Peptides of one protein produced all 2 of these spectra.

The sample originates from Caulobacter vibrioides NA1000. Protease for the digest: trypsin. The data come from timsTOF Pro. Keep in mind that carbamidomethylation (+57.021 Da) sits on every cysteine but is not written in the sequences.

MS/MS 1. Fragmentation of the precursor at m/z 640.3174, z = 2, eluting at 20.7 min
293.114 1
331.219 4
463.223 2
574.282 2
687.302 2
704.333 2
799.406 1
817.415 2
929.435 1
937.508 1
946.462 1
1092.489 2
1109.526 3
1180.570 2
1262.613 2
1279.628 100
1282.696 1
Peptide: VAYELEEDRR, probability 99%
Matched peaks:
m/z 331.219: y2
m/z 463.223: b4
m/z 687.302: y5-17
m/z 704.333: y5
m/z 799.406: y6-18
m/z 817.415: y6
m/z 929.435: y7-17
m/z 946.462: y7
m/z 1092.489: y8-17
m/z 1109.526: y8
m/z 1180.570: y9
m/z 1279.628: precursor

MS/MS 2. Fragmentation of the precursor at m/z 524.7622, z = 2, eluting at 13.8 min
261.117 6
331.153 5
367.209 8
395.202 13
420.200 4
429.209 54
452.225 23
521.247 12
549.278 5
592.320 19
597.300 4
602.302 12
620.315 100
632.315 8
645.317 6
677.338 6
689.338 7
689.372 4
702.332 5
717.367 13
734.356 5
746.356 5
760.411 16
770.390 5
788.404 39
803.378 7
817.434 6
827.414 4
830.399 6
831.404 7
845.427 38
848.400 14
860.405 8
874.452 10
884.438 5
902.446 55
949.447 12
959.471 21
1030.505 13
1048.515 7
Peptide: VTGHGPAPAGGGA, probability 99%
Matched peaks:
m/z 261.117: y4
m/z 367.209: a4
m/z 395.202: b4
m/z 429.209: y6
m/z 452.225: b5
m/z 549.278: b6
m/z 592.320: a7
m/z 597.300: y8
m/z 602.302: b7-18
m/z 620.315: b7
m/z 689.372: a8
m/z 717.367: b8
m/z 760.411: a9
m/z 770.390: b9-18
m/z 788.404: b9
m/z 817.434: a10
m/z 827.414: b10-18
m/z 845.427: b10
m/z 848.400: y11
m/z 874.452: a11
m/z 884.438: b11-18
m/z 902.446: b11
m/z 949.447: y12
m/z 959.471: b12
m/z 1048.515: precursor

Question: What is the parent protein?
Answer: Cold shock protein (cspC, D9HP82).

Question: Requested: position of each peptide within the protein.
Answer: VAYELEEDRR (48-57), VTGHGPAPAGGGA (68-80).

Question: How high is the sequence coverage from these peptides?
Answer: Coverage by residue: 23 of 176 (13%).